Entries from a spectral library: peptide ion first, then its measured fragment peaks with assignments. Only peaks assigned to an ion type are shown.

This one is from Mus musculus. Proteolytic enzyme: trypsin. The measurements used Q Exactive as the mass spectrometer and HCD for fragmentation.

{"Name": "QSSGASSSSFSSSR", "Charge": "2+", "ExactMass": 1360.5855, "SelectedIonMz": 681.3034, "mz": [101.072, 188.104, 198.088, 216.097, 262.153, 343.126, 414.162, 583.280, 670.306, 672.298, 757.347, 844.389, 931.406, 1059.474, 1146.494], "intensity": [9, 12, 21, 26, 9, 42, 8, 11, 24, 100, 34, 40, 73, 9, 31], "ann": ["a1", "a2", "b2-H2O", "b2", "y2", "b4-NH3", "b5-NH3", "y5", "y6", "parent-H2O++", "y7", "y8", "y9", "y11", "y12"]}
Certainty: secure, 99%

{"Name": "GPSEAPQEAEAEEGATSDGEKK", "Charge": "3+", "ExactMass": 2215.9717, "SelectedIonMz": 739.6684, "mz": [155.081, 173.093, 201.088, 224.103, 226.119, 242.114, 258.108, 275.207, 353.150, 355.161, 371.158, 424.183, 426.197, 442.194, 446.720, 461.270, 555.241, 626.283, 663.333, 764.377, 835.405, 879.398, 888.403, 892.440, 923.923, 1021.484, 1150.521, 1221.565, 1350.606, 1421.624], "intensity": [17, 3, 10, 8, 16, 22, 4, 16, 6, 16, 6, 17, 20, 8, 5, 23, 19, 6, 24, 16, 22, 17, 100, 55, 33, 21, 16, 30, 9, 7], "ann": ["b2", "int. AT", "int. EA", "b3-H2O", "int. PQ", "b3", "int. QE", "y2", "b4-H2O", "int. PQE", "b4", "b5-H2O", "int. EAPQ", "b5", "y9++", "y4", "int. PQEAE", "int. PQEAEA", "y6", "y7", "y8", "y17-H2O++", "y17++", "y9", "y18++", "y10", "y11", "y12", "y13", "y14"]}
Certainty: secure, 99%

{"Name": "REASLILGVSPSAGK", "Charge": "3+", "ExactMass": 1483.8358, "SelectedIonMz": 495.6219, "mz": [129.103, 130.087, 147.113, 204.135, 275.170, 444.222, 459.257, 529.311, 546.289, 557.306, 645.357, 670.390, 702.378, 815.463, 840.491], "intensity": [42, 18, 37, 14, 13, 15, 60, 40, 49, 100, 17, 95, 85, 26, 30], "ann": ["y1-H2O", "y1-NH3", "y1", "y2", "y3", "b4", "y5", "a5", "y6", "b5", "y7", "b6", "y8", "y9", "b8"]}
Certainty: secure, 99%

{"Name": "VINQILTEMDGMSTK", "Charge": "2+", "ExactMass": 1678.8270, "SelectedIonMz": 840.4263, "mz": [129.102, 185.165, 213.160, 228.135, 243.110, 335.193, 356.195, 455.261, 523.254, 568.349, 769.315, 898.368, 999.416, 1112.499, 1225.589, 1353.661, 1467.690], "intensity": [6, 34, 22, 7, 37, 22, 27, 22, 28, 10, 12, 10, 57, 100, 28, 7, 12], "ann": ["y1-H2O", "a2", "b2", "int. IN", "int. NQ", "y3", "int. INQ", "b4", "y5", "b5", "y7", "y8", "y9", "y10", "y11", "y12", "y13"]}
Certainty: secure, 99%